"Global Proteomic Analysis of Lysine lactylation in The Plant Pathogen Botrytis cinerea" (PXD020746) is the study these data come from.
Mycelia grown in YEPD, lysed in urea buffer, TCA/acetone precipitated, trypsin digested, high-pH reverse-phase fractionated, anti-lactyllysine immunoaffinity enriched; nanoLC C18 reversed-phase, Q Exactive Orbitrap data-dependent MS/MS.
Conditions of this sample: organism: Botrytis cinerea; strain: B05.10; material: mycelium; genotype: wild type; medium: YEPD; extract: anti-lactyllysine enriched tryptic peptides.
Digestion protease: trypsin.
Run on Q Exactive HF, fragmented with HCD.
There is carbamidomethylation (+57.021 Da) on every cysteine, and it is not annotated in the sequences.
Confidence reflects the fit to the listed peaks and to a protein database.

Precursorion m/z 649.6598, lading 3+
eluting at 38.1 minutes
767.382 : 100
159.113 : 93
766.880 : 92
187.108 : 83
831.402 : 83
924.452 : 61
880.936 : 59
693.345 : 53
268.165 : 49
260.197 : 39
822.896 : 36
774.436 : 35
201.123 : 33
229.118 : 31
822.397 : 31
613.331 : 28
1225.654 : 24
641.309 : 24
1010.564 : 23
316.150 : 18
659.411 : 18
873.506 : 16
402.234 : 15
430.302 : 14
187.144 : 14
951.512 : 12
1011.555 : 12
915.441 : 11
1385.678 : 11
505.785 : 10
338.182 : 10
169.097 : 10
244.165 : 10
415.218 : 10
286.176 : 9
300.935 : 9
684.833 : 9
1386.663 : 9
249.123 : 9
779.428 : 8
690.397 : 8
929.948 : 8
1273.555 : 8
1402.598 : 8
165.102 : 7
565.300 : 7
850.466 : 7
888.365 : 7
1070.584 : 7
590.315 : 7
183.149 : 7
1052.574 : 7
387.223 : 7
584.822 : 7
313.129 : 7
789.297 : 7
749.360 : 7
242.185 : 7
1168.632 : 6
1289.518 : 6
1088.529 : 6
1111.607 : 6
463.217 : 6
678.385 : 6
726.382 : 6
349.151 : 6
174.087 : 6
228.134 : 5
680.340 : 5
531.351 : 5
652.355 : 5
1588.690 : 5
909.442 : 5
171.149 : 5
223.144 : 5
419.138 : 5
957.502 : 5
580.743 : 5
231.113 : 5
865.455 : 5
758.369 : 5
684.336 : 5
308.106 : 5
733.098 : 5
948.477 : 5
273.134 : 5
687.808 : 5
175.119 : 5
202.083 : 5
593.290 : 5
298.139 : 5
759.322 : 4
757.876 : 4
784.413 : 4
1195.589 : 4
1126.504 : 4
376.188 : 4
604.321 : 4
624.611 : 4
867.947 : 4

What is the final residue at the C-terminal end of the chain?
Lysine, K.

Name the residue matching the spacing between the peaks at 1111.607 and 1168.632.
Taking the difference yields 57.025, in agreement with glycine (G), residue mass 57.021.

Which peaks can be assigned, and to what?
y(2) 260.20
y(3) 2+ 187.14
y(4) 430.30
y(5) 531.35
y(6) 659.41
y(7) 774.44
y(8) 873.51
y(9) 1010.56
y(9) 2+ 505.79
y(10) 1111.61
y(11) 1168.63
y(11) 2+ 584.82
y(12) 1225.65
y(12) 2+ 613.33
y(13) 1385.68
y(13) 2+ 693.35
y(14) 2+ 766.88
y(15) 2+ 831.40
y(16) 2+ 880.94
y(17) 2+ 924.45
b(2) 187.11
b(3) 286.18
b(4) 415.22
y(2)-H2O 242.19
y(12)-H2O 2+ 604.32
y(13)-H2O 2+ 684.34
y(13)-NH3 2+ 684.83
y(14)-H2O 2+ 757.88
y(14)-NH3 2+ 758.37
y(15)-H2O 2+ 822.40
y(15)-NH3 2+ 822.90
y(17)-H2O 2+ 915.44
b(2)-H2O 169.10
b(3)-H2O 268.17
a(2) 159.11
a(4) 387.22
internal VE-CO 201.12
internal VE 229.12
internal SVE-H2O 298.14
internal FC 308.11
internal SVE 316.15
internal THV 338.18
internal VEF 376.19
internal SVEF 463.22
y(14) 2+ M+1 767.38

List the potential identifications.
1) VSVEFCGGTHVDQTGIIK (0.99)

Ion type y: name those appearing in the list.
y2, y3, y4, y5, y6, y7, y8, y9, y10, y11, y12, y13, y14, y15, y16 and y17.